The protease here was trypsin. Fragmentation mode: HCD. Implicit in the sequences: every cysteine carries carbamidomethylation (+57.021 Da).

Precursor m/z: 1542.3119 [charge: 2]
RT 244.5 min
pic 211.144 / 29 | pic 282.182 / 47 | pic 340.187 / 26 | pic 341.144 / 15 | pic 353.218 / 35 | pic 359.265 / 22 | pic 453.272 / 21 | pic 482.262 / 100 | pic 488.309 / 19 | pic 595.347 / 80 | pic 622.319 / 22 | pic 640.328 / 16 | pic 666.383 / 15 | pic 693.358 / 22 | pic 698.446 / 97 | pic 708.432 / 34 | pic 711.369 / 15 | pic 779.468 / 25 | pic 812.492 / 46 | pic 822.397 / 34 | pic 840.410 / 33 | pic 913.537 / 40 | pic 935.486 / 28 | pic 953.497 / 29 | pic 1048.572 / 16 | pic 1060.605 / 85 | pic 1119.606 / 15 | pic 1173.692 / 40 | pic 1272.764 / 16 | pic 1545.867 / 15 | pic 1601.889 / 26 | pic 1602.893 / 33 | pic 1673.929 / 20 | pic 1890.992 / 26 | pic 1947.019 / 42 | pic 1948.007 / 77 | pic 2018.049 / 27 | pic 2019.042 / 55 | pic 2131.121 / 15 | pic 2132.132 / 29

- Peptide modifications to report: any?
  No, there is none to report.

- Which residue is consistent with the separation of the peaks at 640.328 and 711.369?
  Gap of 71.041 observed, consistent with residue mass 71.037 for alanine (A).

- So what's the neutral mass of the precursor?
  It is 3082.609 Da, since (m/z − 1.00728) × 2 gives that value.

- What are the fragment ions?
  y(3)+ at 359.265, y(4)+ at 488.309, y(6)+ at 698.446, y(7)+ at 812.492, y(8)+ at 913.537, y(9)+ at 1060.605, y(10)+ at 1173.692, y(11)+ at 1272.764, y(15)+ at 1601.889, y(19)+ at 1947.019, y(20)+ at 2018.049, y(21)+ at 2131.121, b(7)+ at 640.328, b(8)+ at 711.369, b(9)+ at 840.410, b(10)+ at 953.497, b(4)-H2O+ at 341.144, b(7)-H2O+ at 622.319, b(8)-H2O+ at 693.358, b(9)-H2O+ at 822.397, b(10)-H2O+ at 935.486, b(11)-H2O+ at 1048.572, b(12)-H2O+ at 1119.606, int(PL) at 211.144, int(PLA) at 282.182, int(PLE) at 340.187, int(PLAA) at 353.218, int(PLEI) at 453.272, int(PLAAE) at 482.262, int(PLAAEI) at 595.347, y(15)+ isotope at 1602.893, y(19)+ isotope at 1948.007, y(20)+ isotope at 2019.042, y(21)+ isotope at 2132.132

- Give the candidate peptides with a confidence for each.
  DGSVPLAAEILAGGCAGGSQVIFTNPLEIVK
ID confidence: confident
Other contenders: nothing close

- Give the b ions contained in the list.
  b7, b8, b9 and b10.

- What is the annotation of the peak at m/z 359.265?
  You are looking at y(3)+ at m/z 359.265, which corresponds to the last 3 residues (IVK), charge 1+.

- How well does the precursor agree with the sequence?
  Expected m/z 1542.3077; deviation +2.7 ppm.